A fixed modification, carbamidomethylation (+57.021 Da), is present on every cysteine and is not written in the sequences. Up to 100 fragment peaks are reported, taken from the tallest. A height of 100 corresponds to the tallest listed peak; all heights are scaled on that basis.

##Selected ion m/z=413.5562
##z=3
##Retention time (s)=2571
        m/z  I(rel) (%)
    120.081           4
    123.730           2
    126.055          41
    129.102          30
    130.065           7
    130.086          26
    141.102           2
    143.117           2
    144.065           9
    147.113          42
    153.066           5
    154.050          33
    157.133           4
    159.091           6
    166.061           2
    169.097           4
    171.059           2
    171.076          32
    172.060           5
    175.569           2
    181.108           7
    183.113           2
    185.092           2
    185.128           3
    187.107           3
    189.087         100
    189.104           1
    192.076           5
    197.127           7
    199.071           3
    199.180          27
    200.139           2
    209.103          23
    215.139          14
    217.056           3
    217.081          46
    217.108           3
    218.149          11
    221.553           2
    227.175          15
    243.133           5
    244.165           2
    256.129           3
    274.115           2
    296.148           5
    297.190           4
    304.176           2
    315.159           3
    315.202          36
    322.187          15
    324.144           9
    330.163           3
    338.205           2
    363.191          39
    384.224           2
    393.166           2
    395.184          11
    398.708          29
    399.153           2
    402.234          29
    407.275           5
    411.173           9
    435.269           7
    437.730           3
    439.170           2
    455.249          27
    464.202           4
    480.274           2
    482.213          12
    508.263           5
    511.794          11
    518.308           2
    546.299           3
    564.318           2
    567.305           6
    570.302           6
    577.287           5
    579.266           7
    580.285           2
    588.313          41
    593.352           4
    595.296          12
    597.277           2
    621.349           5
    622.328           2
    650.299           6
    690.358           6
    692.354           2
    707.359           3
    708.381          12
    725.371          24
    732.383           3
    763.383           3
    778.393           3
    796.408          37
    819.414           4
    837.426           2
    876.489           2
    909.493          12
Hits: {"SEILAHWSPAK": 0.99}
Monoisotopic mass: 1237.6455 Da; Mass error: +1.0 ppm; Explained intensity: 72%; Cleavages seen: 9 of 10; Taxon: Homo sapiens
Assignments:
- y1-H2O, 129.102
- y1-NH3, 130.086
- int PA-CO, 141.102
- y1, 147.113
- int LA-CO, 157.133
- imm. W, 159.091
- int PA, 169.097
- int AH-CO, 181.108
- int SP, 185.092
- int LA, 185.128
- a2, 189.087
- b2-H2O, 199.071
- int IL-CO, 199.180
- y2-H2O, 200.139
- int AH, 209.103
- int EI-CO, 215.139
- b2, 217.081
- y2, 218.149
- int IL, 227.175
- int EI, 243.133
- int SPA, 256.129
- int HW-CO, 296.148
- y3-H2O, 297.190
- y3, 315.202
- int LAH, 322.187
- int HW, 324.144
- b3, 330.163
- y6^2, 363.191
- y4-H2O, 384.224
- int AHW, 395.184
- y7^2, 398.708
- y4, 402.234
- int ILAH, 435.269
- y8^2, 455.249
- int AHWS, 482.213
- int LAHW, 508.263
- y9^2, 511.794
- y10-H2O^2, 567.305
- y5-H2O, 570.302
- y5, 588.313
- y6-H2O, 707.359
- y6, 725.371
- y7-H2O, 778.393
- y7, 796.408
- b7-H2O, 819.414
- b7, 837.426
- y8, 909.493

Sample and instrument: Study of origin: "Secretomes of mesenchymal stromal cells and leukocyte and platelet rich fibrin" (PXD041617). The material is from Homo sapiens. Experimental condition: material: L-PRF conditioned medium; extract: conditioned medium, 3 kDa ultrafiltration. Digestion was done with trypsin. Acquisition details: instrument LTQ Orbitrap Elite, fragmentation HCD.